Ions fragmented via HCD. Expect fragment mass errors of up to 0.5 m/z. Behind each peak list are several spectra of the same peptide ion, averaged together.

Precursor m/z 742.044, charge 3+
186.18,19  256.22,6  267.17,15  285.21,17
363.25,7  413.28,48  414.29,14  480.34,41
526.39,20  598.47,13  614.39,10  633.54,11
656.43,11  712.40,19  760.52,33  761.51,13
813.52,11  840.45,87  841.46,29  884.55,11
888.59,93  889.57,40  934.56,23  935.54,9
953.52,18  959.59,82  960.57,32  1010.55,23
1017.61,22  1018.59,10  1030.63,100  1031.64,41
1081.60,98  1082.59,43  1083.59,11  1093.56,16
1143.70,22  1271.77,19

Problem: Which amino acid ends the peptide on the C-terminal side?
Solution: Lysine [K].

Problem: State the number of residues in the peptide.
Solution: The peptide has 21 residues.

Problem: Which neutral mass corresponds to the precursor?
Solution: 2223.110 Da, which is the difference m/z − 1.00728 multiplied by 3.

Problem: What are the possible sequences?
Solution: HM(+15.99)EQLGQLGAIAAGAYALHEK
How sure: 0.99
Also possible: nothing close

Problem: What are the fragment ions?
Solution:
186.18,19 [n/a]  256.22,6 [n/a]  267.17,15 [b2-H2O]  285.21,17 [b2]
363.25,7 [n/a]  413.28,48 [y3]  414.29,14 [n/a]  480.34,41 [y9^2+]
526.39,20 [y4]  598.47,13 [n/a]  614.39,10 [n/a]  633.54,11 [b12^2+]
656.43,11 [n/a]  712.40,19 [b6]  760.52,33 [y6]  761.51,13 [y6 iso1]
813.52,11 [y7-H2O]  840.45,87 [b7]  841.46,29 [b7 iso1]  884.55,11 [n/a]
888.59,93 [y8]  889.57,40 [y8 iso1]  934.56,23 [n/a]  935.54,9 [n/a]
953.52,18 [b8]  959.59,82 [y9]  960.57,32 [y9 iso1]  1010.55,23 [b9]
1017.61,22 [n/a]  1018.59,10 [n/a]  1030.63,100 [y10]  1031.64,41 [y10 iso1]
1081.60,98 [b10]  1082.59,43 [b10 iso1]  1083.59,11 [n/a]  1093.56,16 [n/a]
1143.70,22 [y11]  1271.77,19 [y13]

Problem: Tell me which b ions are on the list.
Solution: b2, b6, b7, b8, b9, b10 and b12.

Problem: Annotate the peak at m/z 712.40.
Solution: m/z 712.40 represents b6, namely the first 6 residues (HMEQLG), charge 1+.

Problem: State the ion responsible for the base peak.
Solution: The m/z 1030.63 peak is y10, meaning the last 10 residues (AAGAYALHEK), charge 1+.